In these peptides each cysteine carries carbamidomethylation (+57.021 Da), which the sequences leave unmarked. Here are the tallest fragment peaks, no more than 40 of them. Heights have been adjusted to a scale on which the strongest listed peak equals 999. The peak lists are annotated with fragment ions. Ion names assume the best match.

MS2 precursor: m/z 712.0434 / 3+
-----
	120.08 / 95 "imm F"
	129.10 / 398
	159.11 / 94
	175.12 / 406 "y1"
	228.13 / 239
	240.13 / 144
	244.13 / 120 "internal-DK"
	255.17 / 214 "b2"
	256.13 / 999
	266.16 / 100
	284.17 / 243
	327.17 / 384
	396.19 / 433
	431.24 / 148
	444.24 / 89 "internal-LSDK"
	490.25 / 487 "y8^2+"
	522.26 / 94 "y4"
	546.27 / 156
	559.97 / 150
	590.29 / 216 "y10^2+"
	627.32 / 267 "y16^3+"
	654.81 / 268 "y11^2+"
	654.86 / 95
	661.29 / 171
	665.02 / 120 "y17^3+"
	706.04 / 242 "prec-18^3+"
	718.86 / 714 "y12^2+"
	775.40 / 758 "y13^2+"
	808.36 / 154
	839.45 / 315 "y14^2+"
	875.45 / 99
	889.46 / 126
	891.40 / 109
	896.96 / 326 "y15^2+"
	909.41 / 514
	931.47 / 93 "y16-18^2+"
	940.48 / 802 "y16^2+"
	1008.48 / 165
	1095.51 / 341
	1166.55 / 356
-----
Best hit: (ac)-VLSDKLKEAETRAEFAER - very strong
Modified residues: acetylation on the N-terminus | Theoretical neutral mass: 2133.1066 Da | Mass error: +0.8 ppm | Matched intensity: 50% | Bonds covered: 11 of 17 | Protein match: Tropomyosin alpha-1 chain (TPM1, P09493) | Protein's organism: Homo sapiens | Observed mass: 2133.108 Da

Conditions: Species of origin: Homo sapiens. Sample conditions: clinical group: histologically normal; time: adult; material: natural killer cells; extract: basic reversed-phase peptide fractionation; method: basic reversed-phase fractionation, LTQ Orbitrap Elite; fraction: 11. Protein cleavage by trypsin. Fragmentation type: HCD.